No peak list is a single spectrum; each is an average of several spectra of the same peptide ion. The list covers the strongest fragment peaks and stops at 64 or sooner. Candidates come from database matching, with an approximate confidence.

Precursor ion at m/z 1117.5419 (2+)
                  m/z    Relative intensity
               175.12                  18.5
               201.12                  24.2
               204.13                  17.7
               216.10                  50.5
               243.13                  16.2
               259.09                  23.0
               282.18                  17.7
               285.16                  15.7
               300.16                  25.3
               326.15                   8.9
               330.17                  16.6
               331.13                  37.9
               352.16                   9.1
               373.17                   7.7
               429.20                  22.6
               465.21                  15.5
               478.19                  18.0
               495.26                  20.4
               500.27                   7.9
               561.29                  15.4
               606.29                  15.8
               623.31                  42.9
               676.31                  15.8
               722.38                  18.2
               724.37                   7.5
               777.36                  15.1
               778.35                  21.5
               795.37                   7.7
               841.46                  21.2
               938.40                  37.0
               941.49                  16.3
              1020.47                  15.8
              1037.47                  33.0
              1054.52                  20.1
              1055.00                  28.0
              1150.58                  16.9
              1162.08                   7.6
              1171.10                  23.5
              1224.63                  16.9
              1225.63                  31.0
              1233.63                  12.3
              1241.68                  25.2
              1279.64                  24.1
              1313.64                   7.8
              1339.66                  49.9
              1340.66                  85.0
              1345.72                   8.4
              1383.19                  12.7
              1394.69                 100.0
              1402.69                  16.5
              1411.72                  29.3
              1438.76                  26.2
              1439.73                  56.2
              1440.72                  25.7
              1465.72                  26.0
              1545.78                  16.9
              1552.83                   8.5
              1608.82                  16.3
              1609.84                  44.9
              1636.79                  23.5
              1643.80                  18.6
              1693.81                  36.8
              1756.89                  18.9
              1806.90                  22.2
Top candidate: NTDFFGLVDGLNF(deam)AVQYQGK
Probability: 0.99
Also possible: none found
Monoisotopic mass: 2233.0691 Da; Matched intensity: 38%; Backbone bonds with an ion: 13 of 19; From protein: Outer membrane porin C (ompC, P06996); Residues: 154-173; Stretches of unproven order: N1-T2, G10-N12, F13-A14, Y17-Q18, G19-K20
Annotated peaks: 204.13 is y2; 216.10 is b2; 285.16 is int. GLN; 331.13 is b3; 352.16 is int. FFG; 478.19 is b4; 495.26 is y4; 606.29 is y5-NH3; 623.31 is y5; 722.38 is y6; 777.36 is b7-H2O; 778.35 is b7-NH3; 795.37 is b7; 941.49 is y8; 1225.63 is y11; 1340.66 is y12; 1439.73 is y13; 1440.72 is y13 isotope; 1552.83 is y14; 1609.84 is y15; 1756.89 is y16

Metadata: Taxonomy: Escherichia coli. Fragmentation = HCD.